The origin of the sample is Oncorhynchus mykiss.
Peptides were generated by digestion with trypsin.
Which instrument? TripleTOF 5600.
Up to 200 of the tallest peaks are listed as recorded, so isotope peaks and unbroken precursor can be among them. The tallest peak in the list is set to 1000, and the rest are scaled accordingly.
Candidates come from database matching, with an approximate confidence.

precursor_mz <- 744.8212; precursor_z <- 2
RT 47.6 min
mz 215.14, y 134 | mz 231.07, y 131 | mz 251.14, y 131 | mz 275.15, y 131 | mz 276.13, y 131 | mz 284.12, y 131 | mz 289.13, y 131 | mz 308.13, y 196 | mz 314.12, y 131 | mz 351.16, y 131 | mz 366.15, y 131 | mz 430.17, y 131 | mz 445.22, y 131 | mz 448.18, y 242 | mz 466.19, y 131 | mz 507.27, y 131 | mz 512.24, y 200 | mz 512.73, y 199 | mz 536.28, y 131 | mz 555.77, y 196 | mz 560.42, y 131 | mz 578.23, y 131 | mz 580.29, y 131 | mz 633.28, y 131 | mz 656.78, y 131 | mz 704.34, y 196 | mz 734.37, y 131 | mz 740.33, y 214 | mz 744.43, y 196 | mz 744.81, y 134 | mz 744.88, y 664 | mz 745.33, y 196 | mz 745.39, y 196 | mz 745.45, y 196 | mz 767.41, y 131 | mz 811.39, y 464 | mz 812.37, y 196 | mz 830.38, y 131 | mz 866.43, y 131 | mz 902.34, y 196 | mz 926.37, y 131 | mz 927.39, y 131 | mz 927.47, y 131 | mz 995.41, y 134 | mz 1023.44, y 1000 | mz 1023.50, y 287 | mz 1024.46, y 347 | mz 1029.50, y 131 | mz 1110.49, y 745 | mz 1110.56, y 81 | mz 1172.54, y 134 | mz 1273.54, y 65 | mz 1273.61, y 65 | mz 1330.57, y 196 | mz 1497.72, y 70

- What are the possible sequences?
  {"GTGYSPDAYEWSR": "near certain, 99%"}

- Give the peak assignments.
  [(740.33, "y5"), (811.39, "y6"), (1023.44, "y8"), (512.24, "y8^2"), (1110.49, "y9"), (1273.54, "y10"), (1330.57, "y11"), (466.19, "b5"), (656.78, "y11-H2O^2"), (448.18, "b5-H2O"), (284.12, "int PDA")]

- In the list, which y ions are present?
  y5, y6, y8, y9, y10 and y11.

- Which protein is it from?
  Agmatinase (putative) (agmat, A0A8C7LQS6), residues 241 to 253 (shared; other genes: 1).

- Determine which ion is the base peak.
  Peak at m/z 1023.44, assigned y8: the last 8 residues (PDAYEWSR), charge 1+.

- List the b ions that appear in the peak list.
  b5.